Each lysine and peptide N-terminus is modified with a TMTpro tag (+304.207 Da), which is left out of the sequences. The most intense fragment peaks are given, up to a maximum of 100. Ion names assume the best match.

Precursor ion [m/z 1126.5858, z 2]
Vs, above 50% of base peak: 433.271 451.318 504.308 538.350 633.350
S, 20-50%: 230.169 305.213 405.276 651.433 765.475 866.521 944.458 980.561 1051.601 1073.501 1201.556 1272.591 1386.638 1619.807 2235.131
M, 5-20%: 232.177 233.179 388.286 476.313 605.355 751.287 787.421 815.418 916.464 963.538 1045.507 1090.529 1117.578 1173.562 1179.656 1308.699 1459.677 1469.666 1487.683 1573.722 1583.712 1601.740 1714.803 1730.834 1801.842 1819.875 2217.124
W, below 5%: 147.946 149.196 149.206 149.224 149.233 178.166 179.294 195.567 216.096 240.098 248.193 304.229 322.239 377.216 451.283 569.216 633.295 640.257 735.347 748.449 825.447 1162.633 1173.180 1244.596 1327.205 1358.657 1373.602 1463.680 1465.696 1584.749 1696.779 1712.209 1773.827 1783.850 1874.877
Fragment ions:
451.318	y1+
538.350	y2+
651.433	y3+
765.475	y4+
866.521	y5+
980.561	y6+
1051.601	y7+
1179.656	y8+
1308.699	y9+
1619.807	y12+
1819.875	y14+
433.271	b1+
504.308	b2+
633.350	b3+
815.418	b5+
944.458	b6+
1073.501	b7+
1201.556	b8+
1272.591	b9+
1386.638	b10+
1487.683	b11+
1601.740	b12+
1714.803	b13+
1801.842	b14+
748.449	y4-NH3+
963.538	y6-NH3+
1162.633	y8-NH3+
1730.834	y13-H2O+
1469.666	b11-H2O+
1583.712	b12-H2O+
405.276	a1+
476.313	a2+
605.355	a3+
787.421	a5+
916.464	a6+
1045.507	a7+
1173.562	a8+
1244.596	a9+
1117.578	precursor-H2O++
216.096	int(NT)
305.213	cleaved tag
Putative IDs:
- QAEE(-h2o)AEEQANTNLSK, probability 85%
Mods: dehydration on E4 | Elemental formula: C82[13C]14H156N22[15N]4O35 | Theoretical neutral mass: 2251.1577 Da | Error: -0.3 ppm | Observed mass: 2251.157 Da | Order not shown by the fragments: E4-A5

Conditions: The biological material was derived from Mus musculus. The sample: strain: C57BL/6J; genotype: wild type; mixed in run: ages 6, 15, 24 and 30 months. For digestion, trypsin was used. MS/MS acquired on Orbitrap Fusion Lumos.